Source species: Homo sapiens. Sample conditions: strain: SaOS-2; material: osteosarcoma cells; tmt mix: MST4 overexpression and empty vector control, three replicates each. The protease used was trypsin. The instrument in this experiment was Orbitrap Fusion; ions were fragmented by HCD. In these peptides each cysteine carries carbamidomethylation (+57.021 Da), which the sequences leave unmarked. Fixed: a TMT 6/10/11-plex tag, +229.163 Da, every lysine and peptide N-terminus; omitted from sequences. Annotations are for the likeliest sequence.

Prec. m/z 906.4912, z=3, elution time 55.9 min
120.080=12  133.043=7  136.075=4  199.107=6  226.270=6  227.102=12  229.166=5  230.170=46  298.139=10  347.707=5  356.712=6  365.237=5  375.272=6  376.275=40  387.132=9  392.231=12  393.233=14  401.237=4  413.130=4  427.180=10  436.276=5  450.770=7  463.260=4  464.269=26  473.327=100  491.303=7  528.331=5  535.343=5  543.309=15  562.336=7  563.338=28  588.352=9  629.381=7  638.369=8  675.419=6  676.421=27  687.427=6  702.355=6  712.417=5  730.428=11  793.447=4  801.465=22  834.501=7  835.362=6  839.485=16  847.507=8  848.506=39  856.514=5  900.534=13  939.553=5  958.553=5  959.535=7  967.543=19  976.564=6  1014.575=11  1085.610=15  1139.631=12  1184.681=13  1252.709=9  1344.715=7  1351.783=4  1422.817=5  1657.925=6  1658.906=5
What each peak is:
* 120.080 = F immonium
* 133.043 = C(cam) immonium
* 230.170 = tag ion
* 298.139 = int PEA
* 376.275 = y1
* 387.132 = int CPE
* 427.180 = int PEAE
* 473.327 = y2
* 528.331 = b3
* 588.352 = y3
* 629.381 = b4
* 687.427 = y4
* 712.417 = b5-H2O
* 730.428 = b5
* 801.465 = b6
* 900.534 = b7
* 1014.575 = b8
* 1085.610 = b9
* 1184.681 = b10
* 1344.715 = b11
Likeliest peptide: GQLTTAVNAVCPEAELFVDPK, near certain, 99%
Share of listed intensity explained: 47%
Backbone bonds with an ion: 13 of 20
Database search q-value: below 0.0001
From protein: Probable ATP-dependent RNA helicase DHX37 (DHX37, Q8IY37)
Protein's organism: Homo sapiens
Measured neutral mass: 2716.452 Da
Order taken from the database: G1-L3, P12-F17